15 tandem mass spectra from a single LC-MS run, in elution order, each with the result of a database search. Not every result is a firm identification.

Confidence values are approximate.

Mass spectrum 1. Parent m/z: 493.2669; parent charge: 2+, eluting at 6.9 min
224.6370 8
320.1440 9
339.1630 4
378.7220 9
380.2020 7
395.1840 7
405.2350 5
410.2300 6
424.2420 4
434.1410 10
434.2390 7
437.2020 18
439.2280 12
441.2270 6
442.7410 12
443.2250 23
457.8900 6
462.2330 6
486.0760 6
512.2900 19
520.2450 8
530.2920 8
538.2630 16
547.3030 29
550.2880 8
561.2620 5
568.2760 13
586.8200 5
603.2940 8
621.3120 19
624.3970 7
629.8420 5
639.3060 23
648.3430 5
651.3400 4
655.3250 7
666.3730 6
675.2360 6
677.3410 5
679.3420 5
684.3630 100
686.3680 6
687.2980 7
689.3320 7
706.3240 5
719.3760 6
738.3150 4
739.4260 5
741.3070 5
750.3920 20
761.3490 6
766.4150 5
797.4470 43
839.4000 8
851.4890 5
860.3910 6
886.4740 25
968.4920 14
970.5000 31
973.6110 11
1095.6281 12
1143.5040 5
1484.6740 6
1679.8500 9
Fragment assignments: 439.23 (b4), 442.74 (y8 2+), 547.30 (y5), 639.31 (b6), 684.36 (y6), 797.45 (y7)
Plausible peptides:
* TSIHEAVTK - 0.99

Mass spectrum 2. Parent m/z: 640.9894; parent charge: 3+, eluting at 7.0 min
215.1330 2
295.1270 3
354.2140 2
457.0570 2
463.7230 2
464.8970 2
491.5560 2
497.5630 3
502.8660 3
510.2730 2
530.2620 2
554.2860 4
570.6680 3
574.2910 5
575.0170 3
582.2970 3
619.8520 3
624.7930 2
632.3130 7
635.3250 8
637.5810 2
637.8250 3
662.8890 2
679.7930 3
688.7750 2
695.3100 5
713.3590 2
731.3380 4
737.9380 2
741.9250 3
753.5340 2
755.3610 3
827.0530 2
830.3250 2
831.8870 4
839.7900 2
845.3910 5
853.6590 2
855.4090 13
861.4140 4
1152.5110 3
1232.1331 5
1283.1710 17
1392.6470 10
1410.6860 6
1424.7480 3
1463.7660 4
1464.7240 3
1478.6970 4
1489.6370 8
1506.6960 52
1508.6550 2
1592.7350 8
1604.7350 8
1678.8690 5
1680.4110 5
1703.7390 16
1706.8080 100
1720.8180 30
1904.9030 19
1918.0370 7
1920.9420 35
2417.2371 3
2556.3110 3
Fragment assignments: 215.13 (y2), 463.72 (b8-NH3 2+), 632.31 (y11 2+), 845.39 (b15-NH3 2+), 1392.65 (y12), 1506.70 (y13), 1706.81 (b15), 1720.82 (y15), 1920.94 (precursor)
Plausible peptides:
* SLTINEERSEVVDFSVP - 0.75

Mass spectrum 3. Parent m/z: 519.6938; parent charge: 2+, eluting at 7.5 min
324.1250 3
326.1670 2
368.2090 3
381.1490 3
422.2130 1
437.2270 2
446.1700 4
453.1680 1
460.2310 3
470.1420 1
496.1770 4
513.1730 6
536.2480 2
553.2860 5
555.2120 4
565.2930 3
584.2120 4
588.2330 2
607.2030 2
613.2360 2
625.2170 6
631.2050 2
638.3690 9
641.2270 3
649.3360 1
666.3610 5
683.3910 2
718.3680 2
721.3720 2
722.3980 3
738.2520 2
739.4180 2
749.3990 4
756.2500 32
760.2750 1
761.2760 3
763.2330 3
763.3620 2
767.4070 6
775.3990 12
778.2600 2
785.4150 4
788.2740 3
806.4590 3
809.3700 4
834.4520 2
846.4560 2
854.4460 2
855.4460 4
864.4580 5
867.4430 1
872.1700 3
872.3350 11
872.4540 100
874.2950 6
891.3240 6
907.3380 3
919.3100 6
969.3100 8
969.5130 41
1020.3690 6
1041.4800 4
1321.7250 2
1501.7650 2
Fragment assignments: 513.17 (b4), 584.21 (b5), 613.24 (a6), 641.23 (b6), 738.25 (b7-H2O), 756.25 (b7), 760.28 (y7-H2O), 891.32 (a8), 907.34 (y8), 919.31 (b8)
Plausible peptides:
* MEDHAGDYT - 0.90

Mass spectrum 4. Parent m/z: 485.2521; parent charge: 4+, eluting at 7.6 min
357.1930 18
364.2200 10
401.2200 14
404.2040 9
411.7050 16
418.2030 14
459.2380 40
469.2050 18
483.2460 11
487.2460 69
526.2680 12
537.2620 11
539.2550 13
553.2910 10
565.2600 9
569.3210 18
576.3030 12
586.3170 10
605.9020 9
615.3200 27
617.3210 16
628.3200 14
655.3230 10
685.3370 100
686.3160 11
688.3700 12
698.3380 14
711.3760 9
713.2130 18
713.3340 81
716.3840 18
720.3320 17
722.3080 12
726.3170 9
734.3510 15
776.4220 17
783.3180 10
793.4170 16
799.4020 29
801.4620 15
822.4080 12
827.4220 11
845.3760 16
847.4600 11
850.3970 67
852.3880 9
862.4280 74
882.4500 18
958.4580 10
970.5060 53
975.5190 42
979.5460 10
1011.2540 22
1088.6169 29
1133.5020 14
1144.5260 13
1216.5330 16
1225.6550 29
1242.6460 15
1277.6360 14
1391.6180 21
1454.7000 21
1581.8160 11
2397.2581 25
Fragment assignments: 487.25 (b4), 713.33 (b6), 850.40 (b7), 862.43 (y8), 975.52 (y9), 1088.62 (y10), 1225.66 (y11)
Plausible peptides:
* MRAQPEHIISEGRGKTQ - 0.90

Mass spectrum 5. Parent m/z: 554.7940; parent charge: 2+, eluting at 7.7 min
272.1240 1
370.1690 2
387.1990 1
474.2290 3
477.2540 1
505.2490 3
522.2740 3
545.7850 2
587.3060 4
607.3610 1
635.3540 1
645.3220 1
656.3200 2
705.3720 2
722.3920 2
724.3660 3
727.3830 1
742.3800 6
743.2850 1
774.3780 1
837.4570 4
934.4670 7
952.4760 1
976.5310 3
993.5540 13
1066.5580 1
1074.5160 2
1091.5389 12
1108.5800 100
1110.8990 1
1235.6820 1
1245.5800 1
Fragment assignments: 370.17 (y3-NH3), 387.20 (y3), 474.23 (y4), 505.25 (b4-NH3), 522.27 (b4), 545.79 (precursor-H2O 2+), 587.31 (y5), 607.36 (a5), 635.35 (b5), 705.37 (b6-NH3), 722.39 (b6), 724.37 (y6), 837.46 (y7), 934.47 (b8), 976.53 (y8-NH3), 993.55 (y8), 1108.58 (precursor)
Plausible peptides:
* DRLHISPDR - 0.99

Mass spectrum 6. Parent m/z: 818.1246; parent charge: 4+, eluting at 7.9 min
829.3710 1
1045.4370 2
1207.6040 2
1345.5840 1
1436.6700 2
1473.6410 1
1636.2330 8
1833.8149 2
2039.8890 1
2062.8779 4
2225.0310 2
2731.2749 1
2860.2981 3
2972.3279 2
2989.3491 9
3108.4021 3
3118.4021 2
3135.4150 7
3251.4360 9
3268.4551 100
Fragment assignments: -
Plausible peptides: no reliable match

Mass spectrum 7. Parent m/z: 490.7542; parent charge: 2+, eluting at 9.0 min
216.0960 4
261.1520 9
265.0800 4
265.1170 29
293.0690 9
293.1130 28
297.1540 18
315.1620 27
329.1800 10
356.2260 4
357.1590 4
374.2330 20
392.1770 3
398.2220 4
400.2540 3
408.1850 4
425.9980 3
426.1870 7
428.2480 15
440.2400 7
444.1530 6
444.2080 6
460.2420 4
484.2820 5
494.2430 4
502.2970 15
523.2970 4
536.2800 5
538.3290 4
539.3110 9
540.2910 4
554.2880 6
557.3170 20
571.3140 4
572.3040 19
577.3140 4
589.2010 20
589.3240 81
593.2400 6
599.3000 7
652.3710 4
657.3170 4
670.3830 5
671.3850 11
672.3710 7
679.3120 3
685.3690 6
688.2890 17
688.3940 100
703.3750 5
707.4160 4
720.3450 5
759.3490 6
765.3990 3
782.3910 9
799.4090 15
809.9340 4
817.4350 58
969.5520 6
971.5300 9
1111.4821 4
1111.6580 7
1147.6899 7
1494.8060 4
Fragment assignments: 216.10 (internal SQ), 261.15 (y2), 265.12 (a2), 293.11 (b2), 297.15 (internal VSQ-H2O), 315.16 (internal VSQ), 329.18 (internal SQL), 356.23 (y3-H2O), 374.23 (y3), 392.18 (b3), 428.25 (internal VSQL), 484.28 (y4-H2O), 502.30 (y4), 571.31 (y5-H2O), 572.30 (y5-NH3), 589.32 (y5), 670.38 (y6-H2O), 688.39 (y6), 720.35 (b6), 799.41 (y7-H2O), 817.44 (y7)
Plausible peptides:
* YEVSQLKN - 0.98

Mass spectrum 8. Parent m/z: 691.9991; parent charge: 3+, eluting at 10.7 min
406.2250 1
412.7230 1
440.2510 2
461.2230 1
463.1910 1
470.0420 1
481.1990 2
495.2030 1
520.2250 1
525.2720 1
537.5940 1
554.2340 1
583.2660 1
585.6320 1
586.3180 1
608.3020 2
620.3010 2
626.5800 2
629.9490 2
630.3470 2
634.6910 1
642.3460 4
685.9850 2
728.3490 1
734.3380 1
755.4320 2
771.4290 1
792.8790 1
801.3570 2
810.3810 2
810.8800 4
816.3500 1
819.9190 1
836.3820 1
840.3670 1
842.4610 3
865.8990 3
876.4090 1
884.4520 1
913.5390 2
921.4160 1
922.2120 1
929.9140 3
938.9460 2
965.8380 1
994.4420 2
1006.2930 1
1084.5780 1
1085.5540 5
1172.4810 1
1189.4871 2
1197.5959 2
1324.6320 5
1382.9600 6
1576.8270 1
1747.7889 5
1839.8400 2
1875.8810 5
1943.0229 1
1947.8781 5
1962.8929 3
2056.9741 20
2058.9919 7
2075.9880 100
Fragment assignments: -
Plausible peptides: unassigned
A peptide near this m/z would explain some peaks: ISKQEYDESGPSIVHRKC, 3+, precursor 692.68. Ions: 406.23 (y3), 586.32 (b5), 642.35 (y5), 755.43 (y6), 842.46 (y7)

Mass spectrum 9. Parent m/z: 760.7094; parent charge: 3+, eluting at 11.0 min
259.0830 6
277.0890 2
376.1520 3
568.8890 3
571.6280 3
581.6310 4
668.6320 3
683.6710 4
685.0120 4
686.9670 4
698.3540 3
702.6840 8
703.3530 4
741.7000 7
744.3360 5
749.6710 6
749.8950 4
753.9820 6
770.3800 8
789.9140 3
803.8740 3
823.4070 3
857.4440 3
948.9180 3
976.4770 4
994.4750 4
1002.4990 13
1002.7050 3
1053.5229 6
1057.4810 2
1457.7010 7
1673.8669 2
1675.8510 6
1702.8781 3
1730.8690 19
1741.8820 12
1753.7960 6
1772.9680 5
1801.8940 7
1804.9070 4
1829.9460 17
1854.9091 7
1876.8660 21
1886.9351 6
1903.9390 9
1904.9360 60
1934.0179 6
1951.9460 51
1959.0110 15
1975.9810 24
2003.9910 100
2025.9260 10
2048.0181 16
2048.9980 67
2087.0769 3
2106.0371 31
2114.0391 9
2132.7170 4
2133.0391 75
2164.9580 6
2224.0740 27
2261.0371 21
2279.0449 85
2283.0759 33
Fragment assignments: 683.67 (y19 3+), 702.68 (y20 3+), 770.38 (y14 2+), 976.48 (y18 2+), 1002.50 (b20 2+), 1053.52 (y20 2+), 1741.88 (b18), 1854.91 (y17), 1886.94 (b19-H2O), 1904.94 (b19), 1951.95 (y18), 2003.99 (b20), 2049.00 (y19), 2106.04 (y20), 2133.04 (b21)
Plausible peptides:
* SSGPPTTIPRSRSGVSSSYVEE - 0.70

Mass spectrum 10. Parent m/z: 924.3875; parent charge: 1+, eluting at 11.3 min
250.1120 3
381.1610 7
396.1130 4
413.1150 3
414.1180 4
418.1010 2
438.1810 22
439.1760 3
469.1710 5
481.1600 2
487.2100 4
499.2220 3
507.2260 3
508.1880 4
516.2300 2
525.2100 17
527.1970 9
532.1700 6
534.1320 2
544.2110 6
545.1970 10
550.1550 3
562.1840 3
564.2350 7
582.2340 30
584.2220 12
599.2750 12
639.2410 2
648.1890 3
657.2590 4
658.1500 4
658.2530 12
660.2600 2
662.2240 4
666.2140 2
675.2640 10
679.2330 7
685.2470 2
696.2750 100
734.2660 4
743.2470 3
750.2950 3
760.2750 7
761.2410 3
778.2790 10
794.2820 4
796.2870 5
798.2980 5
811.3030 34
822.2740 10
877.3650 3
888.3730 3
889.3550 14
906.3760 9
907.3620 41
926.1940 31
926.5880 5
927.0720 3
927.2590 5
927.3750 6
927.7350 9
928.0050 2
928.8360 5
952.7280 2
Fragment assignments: 381.16 (y3), 438.18 (y4), 487.21 (b5), 508.19 (y5-NH3), 525.21 (y5), 582.23 (y6), 657.26 (b7-H2O), 658.25 (b7-NH3), 675.26 (b7), 696.28 (y7), 760.28 (b8-H2O), 778.28 (b8), 794.28 (y8-NH3), 811.30 (y8), 906.38 (precursor-H2O), 907.36 (precursor-NH3)
Plausible peptides:
* IDNGSGMCK - 0.99

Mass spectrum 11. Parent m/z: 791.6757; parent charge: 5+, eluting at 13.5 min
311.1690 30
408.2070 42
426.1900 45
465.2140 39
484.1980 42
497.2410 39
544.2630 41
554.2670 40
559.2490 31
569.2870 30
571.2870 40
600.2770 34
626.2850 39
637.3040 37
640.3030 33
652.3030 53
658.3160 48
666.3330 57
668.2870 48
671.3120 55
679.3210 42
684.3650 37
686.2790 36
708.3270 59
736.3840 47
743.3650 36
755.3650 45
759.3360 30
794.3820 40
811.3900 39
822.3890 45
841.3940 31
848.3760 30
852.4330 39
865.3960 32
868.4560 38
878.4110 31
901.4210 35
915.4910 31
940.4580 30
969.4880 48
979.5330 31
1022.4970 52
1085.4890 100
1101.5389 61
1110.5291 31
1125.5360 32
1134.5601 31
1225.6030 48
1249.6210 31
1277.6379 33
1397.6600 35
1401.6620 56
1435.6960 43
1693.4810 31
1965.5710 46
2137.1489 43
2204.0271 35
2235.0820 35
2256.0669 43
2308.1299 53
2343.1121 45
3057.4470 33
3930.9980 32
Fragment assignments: -
Plausible peptides: unknown

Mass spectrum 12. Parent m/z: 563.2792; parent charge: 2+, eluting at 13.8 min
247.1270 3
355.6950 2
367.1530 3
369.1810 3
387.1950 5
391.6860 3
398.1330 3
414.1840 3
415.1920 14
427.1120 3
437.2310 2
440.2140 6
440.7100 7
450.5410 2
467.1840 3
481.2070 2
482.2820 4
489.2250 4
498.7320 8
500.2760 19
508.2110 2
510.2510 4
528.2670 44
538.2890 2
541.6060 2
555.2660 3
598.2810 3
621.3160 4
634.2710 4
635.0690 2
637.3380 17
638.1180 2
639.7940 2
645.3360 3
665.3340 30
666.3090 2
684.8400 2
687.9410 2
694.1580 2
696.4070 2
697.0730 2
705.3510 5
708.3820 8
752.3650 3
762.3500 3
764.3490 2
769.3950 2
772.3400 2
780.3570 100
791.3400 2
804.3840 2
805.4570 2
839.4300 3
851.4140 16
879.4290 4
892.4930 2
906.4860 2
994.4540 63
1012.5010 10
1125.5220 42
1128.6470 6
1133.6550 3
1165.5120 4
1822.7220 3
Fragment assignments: 247.13 (y2), 387.20 (a3), 415.19 (b3), 440.21 (b7 2+), 467.18 (internal HDVD), 598.28 (y5), 637.34 (a5), 665.33 (b5), 752.37 (a6), 762.35 (b6-H2O), 780.36 (b6), 879.43 (b7), 994.45 (b8)
Plausible peptides:
* [Acetyl]-SRELHDVDL - 0.95

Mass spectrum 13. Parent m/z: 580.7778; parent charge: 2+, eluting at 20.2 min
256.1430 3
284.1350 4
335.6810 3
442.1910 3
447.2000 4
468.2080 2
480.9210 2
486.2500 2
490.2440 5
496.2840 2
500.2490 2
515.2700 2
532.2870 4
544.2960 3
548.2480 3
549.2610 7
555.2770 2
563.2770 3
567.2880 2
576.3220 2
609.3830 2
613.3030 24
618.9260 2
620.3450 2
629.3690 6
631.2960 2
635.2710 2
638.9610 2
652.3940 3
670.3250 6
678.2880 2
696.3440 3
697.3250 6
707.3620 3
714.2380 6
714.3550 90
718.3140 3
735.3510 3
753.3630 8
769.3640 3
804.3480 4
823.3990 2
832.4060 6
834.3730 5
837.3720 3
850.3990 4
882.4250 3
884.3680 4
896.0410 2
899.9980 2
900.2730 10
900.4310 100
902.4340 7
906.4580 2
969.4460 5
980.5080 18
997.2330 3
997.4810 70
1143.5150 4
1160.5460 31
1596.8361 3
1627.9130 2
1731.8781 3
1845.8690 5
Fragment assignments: 256.14 (internal PW-CO), 284.14 (internal PW), 447.20 (b3), 490.24 (y7-H2O 2+), 548.25 (b4), 613.30 (y4), 696.34 (y5-H2O), 697.33 (y5-NH3), 714.36 (y5), 832.41 (b6), 882.43 (y6-H2O), 900.43 (y6), 997.48 (y7), 1160.55 (precursor)
Plausible peptides:
* YPWTQRYF - 0.95

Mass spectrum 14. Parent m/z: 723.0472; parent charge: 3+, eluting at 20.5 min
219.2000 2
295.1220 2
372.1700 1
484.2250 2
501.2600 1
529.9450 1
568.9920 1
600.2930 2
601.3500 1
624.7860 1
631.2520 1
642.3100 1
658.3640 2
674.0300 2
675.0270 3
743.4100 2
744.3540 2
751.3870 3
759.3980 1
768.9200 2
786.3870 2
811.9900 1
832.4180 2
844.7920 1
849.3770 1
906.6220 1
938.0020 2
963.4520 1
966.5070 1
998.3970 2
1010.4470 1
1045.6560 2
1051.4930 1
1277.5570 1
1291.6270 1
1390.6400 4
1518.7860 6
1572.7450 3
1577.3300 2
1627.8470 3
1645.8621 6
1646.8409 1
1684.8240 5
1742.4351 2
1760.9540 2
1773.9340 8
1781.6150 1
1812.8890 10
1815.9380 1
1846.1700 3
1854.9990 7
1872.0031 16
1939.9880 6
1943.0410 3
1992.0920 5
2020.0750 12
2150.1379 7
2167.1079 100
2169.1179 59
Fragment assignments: 759.40 (b14 2+), 786.39 (y14 2+), 1627.85 (b15-H2O), 1645.86 (b15), 1684.82 (y15), 1773.93 (b16), 1812.89 (y16), 1855.00 (b17-H2O), 1992.09 (a18), 2020.08 (b18)
Plausible peptides:
* [Acetyl]-ALKQISSNRCFGGLQKVFE - 0.85

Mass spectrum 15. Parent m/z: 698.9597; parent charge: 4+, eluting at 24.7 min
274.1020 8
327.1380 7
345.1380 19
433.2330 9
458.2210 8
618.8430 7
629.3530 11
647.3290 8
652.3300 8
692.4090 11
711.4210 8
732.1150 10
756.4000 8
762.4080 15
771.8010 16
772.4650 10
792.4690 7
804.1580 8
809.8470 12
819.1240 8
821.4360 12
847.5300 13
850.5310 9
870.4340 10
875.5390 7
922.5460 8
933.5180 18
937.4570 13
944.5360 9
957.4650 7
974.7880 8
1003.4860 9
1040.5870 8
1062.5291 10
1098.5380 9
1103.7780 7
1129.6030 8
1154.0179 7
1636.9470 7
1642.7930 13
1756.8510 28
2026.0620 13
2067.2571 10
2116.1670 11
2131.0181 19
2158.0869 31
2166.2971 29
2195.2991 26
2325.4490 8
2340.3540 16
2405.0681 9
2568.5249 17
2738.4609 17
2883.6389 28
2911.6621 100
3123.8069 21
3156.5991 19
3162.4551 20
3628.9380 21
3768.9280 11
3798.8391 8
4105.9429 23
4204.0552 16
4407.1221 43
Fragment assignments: -
Plausible peptides: unknown

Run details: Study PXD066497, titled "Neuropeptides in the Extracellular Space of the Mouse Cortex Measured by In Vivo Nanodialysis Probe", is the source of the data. Source species: Mus musculus. The peptides were not produced by a protease digestion step. The instrument used was timsTOF Pro.